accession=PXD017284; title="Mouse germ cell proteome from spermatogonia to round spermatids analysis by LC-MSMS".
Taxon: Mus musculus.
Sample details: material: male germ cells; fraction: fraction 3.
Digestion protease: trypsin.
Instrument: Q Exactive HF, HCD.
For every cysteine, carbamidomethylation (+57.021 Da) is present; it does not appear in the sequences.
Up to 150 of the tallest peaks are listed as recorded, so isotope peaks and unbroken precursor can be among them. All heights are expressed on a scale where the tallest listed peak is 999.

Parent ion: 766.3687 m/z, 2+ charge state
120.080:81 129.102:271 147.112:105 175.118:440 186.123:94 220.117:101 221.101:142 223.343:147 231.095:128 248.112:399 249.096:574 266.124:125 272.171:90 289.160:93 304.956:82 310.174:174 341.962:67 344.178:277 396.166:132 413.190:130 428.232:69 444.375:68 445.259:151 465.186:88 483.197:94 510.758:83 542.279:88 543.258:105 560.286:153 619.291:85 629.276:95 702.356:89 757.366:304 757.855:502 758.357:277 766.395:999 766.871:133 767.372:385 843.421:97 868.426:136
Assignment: QHFSFPLDDRNR [secure, 99%]
PTMs: none; Formula: C67H98N22O20; Mass error: -6.5 ppm; Share of listed intensity explained: 52%; Backbone bonds with an ion: 6 of 11; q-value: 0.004; Organism: Mus musculus
Peak labels: 249.096 b2-NH3; 757.855 precursor-NH3^2; 175.118 y1; 248.112 b2-H2O; 757.366 precursor-H2O^2; 758.357 precursor-NH3^2 13C; 560.286 y4; 445.259 y3; 868.426 y7-NH3; 396.166 b3-NH3; 413.190 b3; 266.124 b2; 543.258 y4-NH3; 629.276 b5-H2O; 483.197 b4-NH3; 289.160 y2; 542.279 y4-H2O; 120.080 imm. F; 428.232 y3-NH3